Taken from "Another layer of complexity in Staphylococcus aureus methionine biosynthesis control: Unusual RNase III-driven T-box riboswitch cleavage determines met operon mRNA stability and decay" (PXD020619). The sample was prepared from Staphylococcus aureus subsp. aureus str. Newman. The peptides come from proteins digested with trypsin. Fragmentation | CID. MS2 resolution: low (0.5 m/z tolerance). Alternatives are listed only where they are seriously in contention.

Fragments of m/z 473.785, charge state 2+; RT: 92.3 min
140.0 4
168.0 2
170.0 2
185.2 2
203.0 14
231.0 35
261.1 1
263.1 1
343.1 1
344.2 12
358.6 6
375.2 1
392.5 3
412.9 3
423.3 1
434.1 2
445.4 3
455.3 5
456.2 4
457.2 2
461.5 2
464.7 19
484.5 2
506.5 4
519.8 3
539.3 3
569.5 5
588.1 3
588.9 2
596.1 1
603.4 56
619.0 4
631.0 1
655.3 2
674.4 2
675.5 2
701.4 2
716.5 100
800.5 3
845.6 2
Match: TELPFLVK
Reliability: 0.99
Modifications: none | Formula: C46H75N9O12 | Explained intensity: 76% | Bonds covered: 5 of 7 | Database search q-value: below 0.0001 | Neutral mass: 945.555 Da
Annotation: 203.0 is a2, 231.0 is b2, 344.2 is b3, 464.7 is precursor-H2O(2+), 603.4 is y5, 701.4 is b6, 716.5 is y6, 800.5 is b7, 845.6 is y7